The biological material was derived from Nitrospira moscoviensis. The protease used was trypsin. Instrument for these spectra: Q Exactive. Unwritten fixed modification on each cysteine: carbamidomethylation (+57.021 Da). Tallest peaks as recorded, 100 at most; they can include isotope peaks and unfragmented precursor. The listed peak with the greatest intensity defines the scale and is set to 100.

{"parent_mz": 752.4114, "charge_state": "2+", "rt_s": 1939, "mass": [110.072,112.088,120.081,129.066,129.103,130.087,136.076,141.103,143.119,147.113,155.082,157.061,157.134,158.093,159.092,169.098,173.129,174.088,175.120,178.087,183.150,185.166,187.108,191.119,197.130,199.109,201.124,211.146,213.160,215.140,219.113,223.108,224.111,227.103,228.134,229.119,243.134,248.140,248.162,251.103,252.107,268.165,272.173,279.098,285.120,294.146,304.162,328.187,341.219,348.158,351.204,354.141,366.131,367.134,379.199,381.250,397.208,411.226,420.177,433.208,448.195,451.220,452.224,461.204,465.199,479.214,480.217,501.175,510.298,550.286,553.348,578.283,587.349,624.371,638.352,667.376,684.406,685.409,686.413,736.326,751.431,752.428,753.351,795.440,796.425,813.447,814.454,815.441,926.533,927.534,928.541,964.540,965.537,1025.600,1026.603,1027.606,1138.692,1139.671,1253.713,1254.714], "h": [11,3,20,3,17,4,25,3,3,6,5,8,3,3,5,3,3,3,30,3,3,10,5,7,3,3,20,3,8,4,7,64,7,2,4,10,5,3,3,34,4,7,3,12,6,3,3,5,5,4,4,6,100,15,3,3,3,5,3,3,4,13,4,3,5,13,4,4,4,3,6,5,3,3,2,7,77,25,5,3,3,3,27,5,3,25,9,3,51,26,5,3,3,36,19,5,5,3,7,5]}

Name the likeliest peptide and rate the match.
SYDIVIEPGLLER
Assignment confidence: high

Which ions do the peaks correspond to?
112.088 is immonium R-NH3, 136.076 is immonium Y, 155.082 is int. PG, 158.093 is y(1)-NH3, 175.120 is y(1), 185.166 is int. IV-CO, 199.109 is int. EP-CO, 201.124 is int. DI-CO, 213.160 is int. IV, 215.140 is int. IE-CO, 223.108 is a(2), 224.111 is a(2) isotope, 227.103 is int. EP, 229.119 is int. DI, 243.134 is int. IE, 251.103 is b(2), 252.107 is b(2) isotope, 268.165 is int. PGL, 279.098 is int. YD, 304.162 is y(2), 328.187 is int. DIV, 366.131 is b(3), 367.134 is b(3) isotope, 381.250 is int. PGLL, 397.208 is int. IEPG, 451.220 is a(4), 452.224 is a(4) isotope, 461.204 is b(4)-H2O, 479.214 is b(4), 480.217 is b(4) isotope, 550.286 is a(5), 578.283 is b(5), 587.349 is y(5), 667.376 is y(6)-NH3, 684.406 is y(6), 685.409 is y(6) isotope, 686.413 is y(6) 2nd isotope, 795.440 is y(7)-H2O, 796.425 is y(7)-NH3, 813.447 is y(7), 814.454 is y(7) isotope, 926.533 is y(8), 927.534 is y(8) isotope, 928.541 is y(8) 2nd isotope, 1025.600 is y(9), 1026.603 is y(9) isotope, 1027.606 is y(9) 2nd isotope, 1138.692 is y(10), 1253.713 is y(11), 1254.714 is y(11) isotope

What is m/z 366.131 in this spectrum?
Ion: b(3). m/z: 366.131. Corresponds to the first 3 residues (SYD), charge 1+.

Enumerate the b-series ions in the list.
b2, b3, b4 and b5.